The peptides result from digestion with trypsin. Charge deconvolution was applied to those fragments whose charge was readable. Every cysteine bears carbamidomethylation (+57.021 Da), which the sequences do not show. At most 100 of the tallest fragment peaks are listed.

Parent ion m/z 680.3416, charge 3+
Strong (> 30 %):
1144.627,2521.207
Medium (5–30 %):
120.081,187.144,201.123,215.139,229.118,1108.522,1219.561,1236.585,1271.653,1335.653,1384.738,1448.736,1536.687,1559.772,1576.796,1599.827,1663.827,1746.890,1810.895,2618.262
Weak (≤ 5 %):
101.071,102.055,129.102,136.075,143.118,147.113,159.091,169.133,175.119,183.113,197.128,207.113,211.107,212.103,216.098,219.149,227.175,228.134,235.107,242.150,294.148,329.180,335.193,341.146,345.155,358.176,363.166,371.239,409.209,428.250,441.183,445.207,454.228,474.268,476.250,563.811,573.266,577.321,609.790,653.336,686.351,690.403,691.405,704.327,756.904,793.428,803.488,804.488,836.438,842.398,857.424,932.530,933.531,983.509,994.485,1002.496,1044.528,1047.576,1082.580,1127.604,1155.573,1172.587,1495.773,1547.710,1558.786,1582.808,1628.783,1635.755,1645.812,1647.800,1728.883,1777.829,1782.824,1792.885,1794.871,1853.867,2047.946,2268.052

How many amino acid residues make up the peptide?
It contains 18 residues.

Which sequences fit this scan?
EVFSQLVQGGHGFLVM(+15.99)M(+15.99)K
Chance of being right: 0.99

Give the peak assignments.
101.07: imm Q, 102.06: a1, 120.08: imm F, 129.10: y1-H2O, 147.11: y1, 201.12: a2, 211.11: b2-H2O, 229.12: b2, 294.15: y2, 329.18: SQL internal, 345.16: FSQ-H2O internal, 358.18: b3-H2O, 363.17: FSQ internal, 428.25: SQLV internal, 441.18: y3, 445.21: b4-H2O, 476.25: y4-CH4SO, 573.27: b5-H2O, 653.34: y5, 686.35: b6-H2O, 793.43: y7-CH4SO, 857.42: y7, 994.49: y8, 1044.53: y10-CH4SO, 1108.52: y10, 1172.59: y11-CH4SO, 1219.56: y11-NH3, 1236.59: y11, 1271.65: y12-CH4SO, 1335.65: y12, 1384.74: y13-CH4SO, 1448.74: y13, 1559.77: y14-NH3, 1576.80: y14, 1599.83: y15-CH4SO, 1645.81: y15-H2O, 1663.83: y15, 1746.89: y16-CH4SO, 1792.89: y16-H2O, 1810.90: y16

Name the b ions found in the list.
b2.

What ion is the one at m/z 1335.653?
Ion y12 is the peak at m/z 1335.653: the last 12 residues (VQGGHGFLVMMK), charge 1+.

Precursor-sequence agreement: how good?
Calculated m/z: 680.3411; error: +0.7 ppm.